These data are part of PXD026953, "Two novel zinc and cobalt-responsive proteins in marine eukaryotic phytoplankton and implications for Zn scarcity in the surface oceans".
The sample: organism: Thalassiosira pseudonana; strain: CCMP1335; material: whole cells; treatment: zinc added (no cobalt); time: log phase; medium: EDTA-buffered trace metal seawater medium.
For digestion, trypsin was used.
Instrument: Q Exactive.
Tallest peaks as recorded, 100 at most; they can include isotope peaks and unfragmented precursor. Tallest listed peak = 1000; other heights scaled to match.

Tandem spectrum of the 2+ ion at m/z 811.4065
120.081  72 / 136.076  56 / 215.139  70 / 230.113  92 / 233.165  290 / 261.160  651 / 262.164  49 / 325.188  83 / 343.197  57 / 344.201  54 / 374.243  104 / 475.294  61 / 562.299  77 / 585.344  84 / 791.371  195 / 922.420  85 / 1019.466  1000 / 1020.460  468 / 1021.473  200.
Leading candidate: IFLTQPMGGDAMNVK, probability 99%
Theoretical neutral mass: 1620.8004 Da
Error: -1.2 ppm
Share of listed intensity explained: 89%
Bonds covered: 7 of 14
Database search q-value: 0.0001
Measured neutral mass: 1620.798 Da
Stretches of unproven order: I1-F2, G8-D10, A11-K15
Matched peaks: y10 (1019.466) | b2 (261.160) | y10 M+1 (1020.460) | a2 (233.165) | y8 (791.371) | b3 (374.243) | int TQ (230.113) | y9 (922.420) | b5-H2O (585.344) | y5 (562.299) | immonium F (120.081) | int LT (215.139) | b4 (475.294) | y3-NH3 (343.197) | b2 M+1 (262.164)